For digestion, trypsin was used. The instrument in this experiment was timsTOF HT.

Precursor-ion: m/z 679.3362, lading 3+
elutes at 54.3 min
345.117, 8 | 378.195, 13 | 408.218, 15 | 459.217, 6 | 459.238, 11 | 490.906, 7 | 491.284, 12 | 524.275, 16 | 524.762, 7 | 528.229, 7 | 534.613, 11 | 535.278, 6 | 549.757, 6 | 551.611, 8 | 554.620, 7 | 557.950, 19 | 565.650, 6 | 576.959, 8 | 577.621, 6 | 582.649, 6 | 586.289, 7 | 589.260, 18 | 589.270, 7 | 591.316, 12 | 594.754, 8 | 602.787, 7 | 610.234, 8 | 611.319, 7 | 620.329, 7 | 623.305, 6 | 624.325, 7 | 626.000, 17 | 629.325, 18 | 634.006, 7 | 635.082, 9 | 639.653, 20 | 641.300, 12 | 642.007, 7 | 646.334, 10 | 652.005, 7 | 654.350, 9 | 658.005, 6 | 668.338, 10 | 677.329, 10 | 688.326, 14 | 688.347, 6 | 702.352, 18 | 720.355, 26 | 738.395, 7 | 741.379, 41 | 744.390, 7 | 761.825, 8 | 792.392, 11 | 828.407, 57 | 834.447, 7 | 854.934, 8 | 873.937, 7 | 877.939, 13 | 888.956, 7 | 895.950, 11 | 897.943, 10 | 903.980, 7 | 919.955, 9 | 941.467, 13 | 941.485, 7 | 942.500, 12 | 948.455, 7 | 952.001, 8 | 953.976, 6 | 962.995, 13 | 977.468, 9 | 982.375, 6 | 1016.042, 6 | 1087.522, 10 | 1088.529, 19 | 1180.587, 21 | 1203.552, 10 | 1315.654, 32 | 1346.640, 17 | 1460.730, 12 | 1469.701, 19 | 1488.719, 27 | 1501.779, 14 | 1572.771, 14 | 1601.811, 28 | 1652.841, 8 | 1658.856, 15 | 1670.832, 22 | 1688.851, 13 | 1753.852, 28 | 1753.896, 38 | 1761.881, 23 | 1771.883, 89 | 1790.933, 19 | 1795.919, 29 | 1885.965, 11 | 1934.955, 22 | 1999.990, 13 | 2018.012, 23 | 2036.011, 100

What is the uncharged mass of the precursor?
Neutral mass: 2034.987 Da; formula: (m/z − 1.00728) × 3.

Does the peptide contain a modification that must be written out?
Modified: yes (oxidation on M9).

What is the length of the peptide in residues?
Residues: 18.

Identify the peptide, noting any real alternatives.
1. EKDAYILDM(ox)LSSYLSSGK, probability 99%

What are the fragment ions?
378.195 [y4] | 491.284 [y5] | 654.350 [y6] | 741.379 [y7] | 828.407 [y8] | 941.485 [y9] | 1088.529 [y10] | 1203.552 [y11] | 953.976 [y17++] | 720.355 [b6] | 948.455 [b8] | 589.260 [b5-H2O] | 702.352 [b6-H2O] | 408.218 [b7-H2O++] | 658.005 [prec-CH4SO+++]

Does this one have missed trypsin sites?
Yes, 1: after K2.

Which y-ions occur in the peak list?
y4, y5, y6, y7, y8, y9, y10, y11 and y17.